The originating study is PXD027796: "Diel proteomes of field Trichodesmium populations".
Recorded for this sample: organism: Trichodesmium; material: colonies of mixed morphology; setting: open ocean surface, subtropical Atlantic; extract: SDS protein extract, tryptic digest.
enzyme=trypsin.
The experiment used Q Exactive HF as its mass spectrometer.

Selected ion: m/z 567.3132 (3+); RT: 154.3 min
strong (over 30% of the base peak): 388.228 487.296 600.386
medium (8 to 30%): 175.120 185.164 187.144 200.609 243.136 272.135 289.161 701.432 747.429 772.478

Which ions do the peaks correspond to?
175.120  y1 +R
289.161  y2 +N
388.228  y3 +V
487.296  y4 +V
600.386  y5 +L
701.432  y6 +T
772.478  y7 +A
272.135  y2-NH3
243.136  IE internal

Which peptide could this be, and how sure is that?
EDIEKEALATLVVNR
Match probability: 0.99
Alternatives: -